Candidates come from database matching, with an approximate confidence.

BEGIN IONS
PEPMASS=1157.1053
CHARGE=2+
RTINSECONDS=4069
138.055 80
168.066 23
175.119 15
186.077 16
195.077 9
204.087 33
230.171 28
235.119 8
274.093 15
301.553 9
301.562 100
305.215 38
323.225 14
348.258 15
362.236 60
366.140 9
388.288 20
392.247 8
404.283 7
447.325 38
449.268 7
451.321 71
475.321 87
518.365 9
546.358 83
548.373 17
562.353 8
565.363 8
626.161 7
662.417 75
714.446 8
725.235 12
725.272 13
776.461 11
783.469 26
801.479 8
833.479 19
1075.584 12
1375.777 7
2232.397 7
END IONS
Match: (+304.21)-GIAPAS(+79.97)PM(+15.99)LGNAGNPNK(+304.21)
Estimated confidence: 0.99
Calculated mass: 2312.1845 Da
Intensity explained: 52%
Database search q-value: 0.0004
Taxon: Mus musculus
Precursor neutral mass: 2312.196 Da
Order taken from the database: P4-A5, S6-L9, G10-A12
Fragment annotation: b2 475.32; b3 546.36; y3 662.42; y1 451.32; b1 362.24; tag ion 305.22; a2 447.33; b6-H3PO4 783.47; y5 833.48; y8 1075.58; y4 776.46; a3 518.37; y2 565.36; b5 714.45

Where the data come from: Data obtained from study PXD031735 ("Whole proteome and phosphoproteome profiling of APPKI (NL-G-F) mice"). The sample was obtained from Mus musculus. Experimental condition: material: brain. Protein cleavage by trypsin. The instrument was Q Exactive HF, and the fragmentation method was HCD.